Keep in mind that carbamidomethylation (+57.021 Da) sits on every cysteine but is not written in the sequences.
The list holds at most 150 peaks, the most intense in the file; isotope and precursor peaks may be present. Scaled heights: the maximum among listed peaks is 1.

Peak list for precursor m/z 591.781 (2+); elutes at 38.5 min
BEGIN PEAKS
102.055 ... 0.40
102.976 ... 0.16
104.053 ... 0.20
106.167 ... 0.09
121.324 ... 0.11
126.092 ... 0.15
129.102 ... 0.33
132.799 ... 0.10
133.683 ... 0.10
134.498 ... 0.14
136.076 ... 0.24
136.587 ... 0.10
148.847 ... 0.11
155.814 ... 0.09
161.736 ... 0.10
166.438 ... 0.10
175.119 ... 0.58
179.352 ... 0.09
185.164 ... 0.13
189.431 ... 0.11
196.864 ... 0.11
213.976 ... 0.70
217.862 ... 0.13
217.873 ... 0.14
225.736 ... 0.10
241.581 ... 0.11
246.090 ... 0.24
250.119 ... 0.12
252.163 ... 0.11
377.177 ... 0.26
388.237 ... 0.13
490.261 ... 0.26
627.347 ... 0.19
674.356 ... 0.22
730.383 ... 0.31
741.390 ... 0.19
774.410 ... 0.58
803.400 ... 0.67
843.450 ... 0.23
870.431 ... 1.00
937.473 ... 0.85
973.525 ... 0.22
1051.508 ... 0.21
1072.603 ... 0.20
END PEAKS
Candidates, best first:
1. MNYNK[Acetyl]LSDR (99%)
Modifications: acetylation on K5
Formula: C49H79N15O17S
Theoretical neutral mass: 1181.5499 Da
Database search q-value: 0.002
Protein's organism: Mus musculus
Measured neutral mass: 1181.547 Da
Fragment assignments:
m/z 175.119: y1
m/z 377.177: y3
m/z 490.261: y4
m/z 774.410: y6
m/z 937.473: y7
m/z 1051.508: y8
m/z 246.090: b2
m/z 104.053: imm(M)
m/z 126.092: imm(K(ac)-NH3)
m/z 136.076: imm(Y)
Further peaks fit a co-eluting peptide: VRELENEVENEQKR, charge 3, m/z 591.30; its peaks: b5 627.347, y5 674.356, b6 741.390, y6 803.400, b7 870.431

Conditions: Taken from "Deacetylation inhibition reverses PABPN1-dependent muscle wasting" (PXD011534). Taxon: Mus musculus. The sample: genotype: PABPN1 knockdown (shRNA); extract: acetyl-lysine peptide enrichment. The digest was prepared with trypsin. MS instrument: Q Exactive.